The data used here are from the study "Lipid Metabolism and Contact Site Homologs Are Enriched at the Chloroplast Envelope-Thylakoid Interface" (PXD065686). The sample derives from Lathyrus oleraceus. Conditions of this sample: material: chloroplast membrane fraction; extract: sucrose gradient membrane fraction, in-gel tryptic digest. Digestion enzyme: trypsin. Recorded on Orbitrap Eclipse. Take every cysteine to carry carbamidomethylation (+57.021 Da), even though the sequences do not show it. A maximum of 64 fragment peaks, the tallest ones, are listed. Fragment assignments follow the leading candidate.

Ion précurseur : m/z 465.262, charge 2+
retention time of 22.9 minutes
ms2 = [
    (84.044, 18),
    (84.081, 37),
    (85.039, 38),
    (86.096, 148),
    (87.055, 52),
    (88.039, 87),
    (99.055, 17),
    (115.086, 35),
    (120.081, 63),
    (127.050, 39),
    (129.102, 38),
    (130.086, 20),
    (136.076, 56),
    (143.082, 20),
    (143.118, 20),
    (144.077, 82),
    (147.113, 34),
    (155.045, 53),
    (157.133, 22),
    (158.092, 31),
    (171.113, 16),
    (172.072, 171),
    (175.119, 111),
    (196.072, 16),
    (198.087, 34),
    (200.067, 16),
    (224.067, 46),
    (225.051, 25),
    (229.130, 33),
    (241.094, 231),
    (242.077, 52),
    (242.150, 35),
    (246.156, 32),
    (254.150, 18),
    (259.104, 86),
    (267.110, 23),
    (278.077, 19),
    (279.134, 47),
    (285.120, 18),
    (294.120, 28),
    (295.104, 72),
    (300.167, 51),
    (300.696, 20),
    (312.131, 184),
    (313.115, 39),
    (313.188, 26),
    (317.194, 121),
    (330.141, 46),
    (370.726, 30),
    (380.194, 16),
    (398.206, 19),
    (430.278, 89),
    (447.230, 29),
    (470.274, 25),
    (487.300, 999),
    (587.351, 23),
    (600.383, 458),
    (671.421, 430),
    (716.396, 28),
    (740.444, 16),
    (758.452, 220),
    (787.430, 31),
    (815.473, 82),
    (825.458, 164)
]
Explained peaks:
175.119 y1
246.156 y2
317.194 y3
430.278 y4
487.300 y5
600.383 y6
300.696 y6++
671.421 y7
758.452 y8
815.473 y9
172.072 b2
259.104 b3
330.141 b4
158.092 y1-NH3
229.130 y2-NH3
300.167 y3-NH3
470.274 y5-NH3
740.444 y8-H2O
370.726 y8-H2O++
155.045 b2-NH3
241.094 b3-H2O
242.077 b3-NH3
312.131 b4-H2O
313.115 b4-NH3
87.055 a1
144.077 a2
115.086 AA-CO internal
143.082 AA internal
143.118 IG-CO internal
171.113 IG internal
242.150 AIG internal
313.188 GIAA internal
86.096 L/I immonium
Sequence: NGSAIGIAAR (near certain, 99%)
Intensity explained: 78%
Protein's organism: Pisum sativum
Neutral mass: 928.509 Da